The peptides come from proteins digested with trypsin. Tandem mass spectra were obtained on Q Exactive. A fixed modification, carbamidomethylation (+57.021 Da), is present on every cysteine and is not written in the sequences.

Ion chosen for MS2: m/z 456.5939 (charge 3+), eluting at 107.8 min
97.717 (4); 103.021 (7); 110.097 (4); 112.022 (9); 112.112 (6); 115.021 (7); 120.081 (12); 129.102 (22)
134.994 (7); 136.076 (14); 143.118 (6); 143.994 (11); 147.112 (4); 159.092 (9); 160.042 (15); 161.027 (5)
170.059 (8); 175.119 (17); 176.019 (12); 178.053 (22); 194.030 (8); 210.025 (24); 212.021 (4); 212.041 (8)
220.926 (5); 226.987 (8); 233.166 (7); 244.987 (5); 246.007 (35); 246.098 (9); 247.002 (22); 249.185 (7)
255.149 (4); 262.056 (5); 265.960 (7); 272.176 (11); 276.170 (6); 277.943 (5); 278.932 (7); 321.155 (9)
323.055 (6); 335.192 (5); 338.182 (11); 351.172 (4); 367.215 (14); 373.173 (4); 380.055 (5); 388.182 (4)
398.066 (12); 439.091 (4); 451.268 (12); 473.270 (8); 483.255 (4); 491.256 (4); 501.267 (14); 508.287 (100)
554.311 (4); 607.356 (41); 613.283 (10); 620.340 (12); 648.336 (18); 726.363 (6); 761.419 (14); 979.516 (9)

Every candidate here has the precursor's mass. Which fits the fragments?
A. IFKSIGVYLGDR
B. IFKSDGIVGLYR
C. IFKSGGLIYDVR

Result: B, IFKSDGIVGLYR.

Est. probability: 0.99
Labelled peaks:
120.081,immonium F
136.076,immonium Y
175.119,y1
233.166,a2
321.155,y2-NH3
338.182,y2
373.173,int SDGI
388.182,int KSDG
451.268,y3
491.256,y4-NH3
508.287,y4
554.311,y10²⁺
607.356,y5
620.340,a6
648.336,b6
761.419,b7
979.516,y9